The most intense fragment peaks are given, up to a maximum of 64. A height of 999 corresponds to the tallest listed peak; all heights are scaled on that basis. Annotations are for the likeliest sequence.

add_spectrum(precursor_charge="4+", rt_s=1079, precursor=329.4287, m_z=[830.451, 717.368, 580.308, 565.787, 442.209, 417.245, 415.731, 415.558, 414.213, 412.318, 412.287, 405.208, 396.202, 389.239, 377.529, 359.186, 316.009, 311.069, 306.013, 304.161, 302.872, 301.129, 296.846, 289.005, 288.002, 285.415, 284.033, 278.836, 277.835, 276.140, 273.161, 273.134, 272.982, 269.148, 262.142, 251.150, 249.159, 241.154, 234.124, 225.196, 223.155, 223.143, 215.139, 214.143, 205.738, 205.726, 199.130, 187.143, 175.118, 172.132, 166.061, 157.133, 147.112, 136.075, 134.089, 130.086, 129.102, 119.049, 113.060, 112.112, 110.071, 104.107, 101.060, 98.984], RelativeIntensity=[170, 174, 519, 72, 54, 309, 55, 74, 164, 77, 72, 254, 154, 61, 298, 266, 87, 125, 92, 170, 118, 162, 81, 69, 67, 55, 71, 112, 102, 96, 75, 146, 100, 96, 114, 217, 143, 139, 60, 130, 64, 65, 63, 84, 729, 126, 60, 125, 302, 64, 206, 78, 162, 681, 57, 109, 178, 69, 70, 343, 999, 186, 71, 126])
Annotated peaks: 175.118 [y1]; 304.161 [y2]; 417.245 [y3]; 580.308 [y4]; 717.368 [y5]; 359.186 [y5^2+]; 830.451 [y6]; 415.731 [y6^2+]; 565.787 [y8^2+]; 377.529 [y8^3+]; 234.124 [b4-H2O^2+]; 157.133 [a2]; 414.213 [int(IHY)]; 110.071 [immonium H]; 136.075 [immonium Y]
Peptide candidates:
1. AIHYLHYIER (near certain, 99%)
Chemical formula: C62H91N17O15
Precursor error: -1.8 ppm
Backbone bonds with an ion: 7 of 9
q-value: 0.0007
Protein: Small ribosomal subunit protein uS5m (Mrps5, Q99N87)
Protein positions: 277-286
Taxon: Mus musculus
Neutral mass: 1313.686 Da

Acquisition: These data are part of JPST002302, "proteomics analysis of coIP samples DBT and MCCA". The biological material was derived from Mus musculus. Recorded for this sample: genotype: wild type; treatment: IgG control pull-down. The protein sample was treated with trypsin for digestion. The peptide ions were fragmented by HCD; the mass spectrometer was Q Exactive.